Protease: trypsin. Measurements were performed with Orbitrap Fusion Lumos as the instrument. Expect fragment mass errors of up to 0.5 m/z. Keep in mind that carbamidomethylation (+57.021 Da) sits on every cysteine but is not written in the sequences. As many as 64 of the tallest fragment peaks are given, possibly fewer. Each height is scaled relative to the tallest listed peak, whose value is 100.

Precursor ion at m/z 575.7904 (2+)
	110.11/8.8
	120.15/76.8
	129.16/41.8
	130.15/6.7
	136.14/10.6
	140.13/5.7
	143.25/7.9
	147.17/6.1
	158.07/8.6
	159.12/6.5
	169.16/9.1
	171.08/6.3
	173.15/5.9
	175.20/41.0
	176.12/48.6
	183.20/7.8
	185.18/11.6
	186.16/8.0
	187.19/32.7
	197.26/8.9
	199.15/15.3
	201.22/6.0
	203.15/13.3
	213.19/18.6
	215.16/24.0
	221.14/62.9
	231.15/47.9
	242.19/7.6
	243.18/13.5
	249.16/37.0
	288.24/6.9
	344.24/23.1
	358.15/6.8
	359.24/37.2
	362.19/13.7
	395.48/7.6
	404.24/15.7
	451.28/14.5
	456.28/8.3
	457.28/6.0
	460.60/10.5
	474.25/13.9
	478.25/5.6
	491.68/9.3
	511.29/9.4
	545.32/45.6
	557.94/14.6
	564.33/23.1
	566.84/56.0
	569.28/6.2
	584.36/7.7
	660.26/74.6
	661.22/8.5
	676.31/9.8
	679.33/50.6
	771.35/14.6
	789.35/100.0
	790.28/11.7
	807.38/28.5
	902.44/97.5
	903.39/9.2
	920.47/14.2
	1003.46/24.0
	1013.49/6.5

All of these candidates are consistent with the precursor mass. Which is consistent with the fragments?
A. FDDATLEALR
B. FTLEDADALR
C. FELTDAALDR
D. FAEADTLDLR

Selected: B, FTLEDADALR.

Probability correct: 99%
Peak assignments: y1-NH3 158.07, y1 175.20, a2 221.14, b2-H2O 231.15, b2 249.16, y2 288.24, b3-H2O 344.24, y3 359.24, b3 362.19, y7(2+) 395.48, y4-H2O 456.28, y4 474.25, y5 545.32, p-H2O(2+) 566.84, y6 660.26, y6 iso1 661.22, y7-H2O 771.35, y7 789.35, y7 iso1 790.28, y8 902.44, y8 iso1 903.39, y9 1003.46